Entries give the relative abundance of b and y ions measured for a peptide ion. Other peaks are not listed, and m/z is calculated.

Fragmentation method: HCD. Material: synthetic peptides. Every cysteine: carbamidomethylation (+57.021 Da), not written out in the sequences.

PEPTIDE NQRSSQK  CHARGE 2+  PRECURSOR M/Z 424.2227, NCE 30
147.113 [1.000] [y(1)] 243.109 [0.120] [b(2)] 275.171 [0.080] [y(2)] 287.141 [0.050] [b(5)++] 303.172 [0.030] [y(5)++] 362.203 [0.040] [y(3)] 399.210 [0.160] [b(3)] 449.235 [0.100] [y(4)]
486.242 [0.130] [b(4)] 573.274 [0.480] [b(5)] 605.337 [0.240] [y(5)] 701.333 [0.870] [b(6)]

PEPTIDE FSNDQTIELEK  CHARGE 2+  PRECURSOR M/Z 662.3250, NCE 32
147.113 [0.480] [y(1)] 235.108 [0.550] [b(2)] 276.155 [0.420] [y(2)] 349.151 [0.080] [b(3)] 389.239 [0.590] [y(3)] 464.178 [0.240] [b(4)] 518.282 [0.900] [y(4)] 545.275 [0.040] [y(9)++]
592.236 [0.060] [b(5)] 631.366 [0.600] [y(5)] 732.414 [1.000] [y(6)] 860.472 [0.420] [y(7)] 975.499 [0.630] [y(8)] 1089.542 [0.770] [y(9)] 1176.574 [0.560] [y(10)]

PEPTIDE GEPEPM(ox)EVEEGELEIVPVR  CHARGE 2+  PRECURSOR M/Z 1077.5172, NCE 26
175.119 [0.040] [y(1)] 187.071 [0.010] [b(2)] 284.124 [0.030] [b(3)] 371.240 [0.560] [y(3)] 413.167 [0.070] [b(4)] 470.309 [0.200] [y(4)] 583.393 [0.070] [y(5)] 657.255 [0.020] [b(6)]
712.435 [0.060] [y(6)] 786.297 [0.040] [b(7)] 825.519 [0.060] [y(7)] 871.438 [0.980] [y(15)++] 885.366 [0.100] [b(8)] 954.562 [0.020] [y(8)] 984.485 [1.000] [y(17)++] 1011.583 [0.110] [y(9)]
1014.408 [0.040] [b(9)] 1140.626 [0.070] [y(10)] 1143.451 [0.040] [b(10)] 1269.668 [0.140] [y(11)] 1368.737 [0.050] [y(12)] 1497.780 [0.030] [y(13)] 1684.726 [0.010] [b(15)] 1741.868 [0.040] [y(15)]
1783.794 [0.020] [b(16)]

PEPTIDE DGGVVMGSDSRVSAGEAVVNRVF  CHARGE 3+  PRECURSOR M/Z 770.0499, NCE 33
166.086 [0.110] [y(1)] 173.056 [0.110] [b(2)] 230.077 [0.820] [b(3)] 265.155 [0.030] [y(2)] 329.146 [0.770] [b(4)] 421.256 [0.020] [y(3)] 428.214 [0.190] [b(5)] 535.299 [0.070] [y(4)]
559.254 [0.040] [b(6)] 624.288 [0.030] [b(13)++] 634.367 [0.150] [y(5)] 702.391 [0.020] [y(13)++] 745.907 [0.510] [y(14)++] 803.421 [0.060] [y(15)++] 804.473 [0.120] [y(7)] 846.937 [0.090] [y(16)++]
875.448 [0.940] [y(17)++] 940.968 [1.000] [y(18)++] 990.502 [0.950] [y(19)++] 1022.497 [0.030] [b(21)++] 1061.574 [0.020] [y(10)] 1068.547 [0.020] [y(21)++] 1148.606 [0.040] [y(11)]